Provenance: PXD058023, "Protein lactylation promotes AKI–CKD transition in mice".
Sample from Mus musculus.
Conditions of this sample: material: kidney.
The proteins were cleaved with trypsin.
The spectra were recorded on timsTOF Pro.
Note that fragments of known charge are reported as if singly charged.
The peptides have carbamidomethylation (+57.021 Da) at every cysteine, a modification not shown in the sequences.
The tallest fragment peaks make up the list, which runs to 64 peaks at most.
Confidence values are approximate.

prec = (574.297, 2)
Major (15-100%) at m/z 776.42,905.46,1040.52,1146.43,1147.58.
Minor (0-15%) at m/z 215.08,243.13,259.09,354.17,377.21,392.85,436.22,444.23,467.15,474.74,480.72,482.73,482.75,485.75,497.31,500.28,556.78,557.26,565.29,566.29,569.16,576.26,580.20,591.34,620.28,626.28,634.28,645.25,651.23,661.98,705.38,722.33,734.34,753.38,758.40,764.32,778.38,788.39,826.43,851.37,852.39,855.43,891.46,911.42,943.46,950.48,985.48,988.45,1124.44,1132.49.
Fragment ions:
377.21: y3 +TEK
591.34: y4 +K[hydroxyisobutyryl]
705.38: y5 +N
776.42: y6 +A
905.46: y7 +E
557.26: b5
758.40: y6-H2O
444.23: y7-H2O(2+)
354.17: b3-H2O
753.38: b6-H2O
565.29: parent-H2O(2+)
Likeliest peptide: ELEANK[hydroxyisobutyryl]TEK [fairly high, 90%]
Calculated mass: 1146.5768 Da
Explained intensity: 20%
Bonds covered: 5 of 8
Species: Mus musculus
Residues the ladder does not order: E1-L2, T7-K9